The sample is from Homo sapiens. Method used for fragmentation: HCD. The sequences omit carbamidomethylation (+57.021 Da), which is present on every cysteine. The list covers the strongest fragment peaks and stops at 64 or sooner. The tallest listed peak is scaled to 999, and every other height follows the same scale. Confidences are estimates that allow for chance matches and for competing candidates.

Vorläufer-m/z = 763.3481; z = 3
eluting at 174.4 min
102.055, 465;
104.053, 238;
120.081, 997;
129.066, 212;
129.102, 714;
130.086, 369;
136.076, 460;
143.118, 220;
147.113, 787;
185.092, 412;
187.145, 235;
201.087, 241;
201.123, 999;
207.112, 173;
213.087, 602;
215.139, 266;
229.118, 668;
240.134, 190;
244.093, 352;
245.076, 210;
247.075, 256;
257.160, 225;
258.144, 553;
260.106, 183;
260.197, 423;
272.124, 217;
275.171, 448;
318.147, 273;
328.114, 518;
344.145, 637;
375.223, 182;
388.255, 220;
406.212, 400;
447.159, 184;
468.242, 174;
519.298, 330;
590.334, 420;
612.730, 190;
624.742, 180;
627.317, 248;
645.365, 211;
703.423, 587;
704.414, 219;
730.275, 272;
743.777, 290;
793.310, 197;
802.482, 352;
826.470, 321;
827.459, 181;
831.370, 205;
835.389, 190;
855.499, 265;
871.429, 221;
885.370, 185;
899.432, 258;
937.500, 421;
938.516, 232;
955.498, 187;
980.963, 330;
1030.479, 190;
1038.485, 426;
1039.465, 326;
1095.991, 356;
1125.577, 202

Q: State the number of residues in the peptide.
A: 20 residues long.

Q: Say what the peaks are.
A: y1 at 147.113; y2 at 275.171; y3 at 406.212; y4 at 519.298; y5 at 590.334; y6 at 703.423; y7 at 802.482; y11(2+) at 627.317; y16(2+) at 899.432; y17(2+) at 980.963; y18(2+) at 1038.485; y19(2+) at 1095.991; b2 at 213.087; b3 at 328.114; b13(2+) at 743.777; b14(2+) at 793.310; b16(2+) at 885.370; y1-18 at 129.102; y1-17 at 130.086; y2-18 at 257.160; y2-17 at 258.144; a2 at 185.092; MQ internal at 260.106; Imm-E at 102.055; Imm-M at 104.053; Imm-F at 120.081; Imm-Y at 136.076

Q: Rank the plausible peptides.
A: PDDYGDRESGCSFVLALMQK (0.99)

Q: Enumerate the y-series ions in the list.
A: y1, y2, y3, y4, y5, y6, y7, y11, y16, y17, y18 and y19.

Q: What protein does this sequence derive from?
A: Calpain-1 catalytic subunit (CAPN1, P07384), residues 407 to 426.

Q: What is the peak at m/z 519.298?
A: The signal at m/z 519.298 corresponds to y4, namely the last 4 residues (LMQK), charge 1+.

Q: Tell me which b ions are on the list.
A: b2, b3, b13, b14 and b16.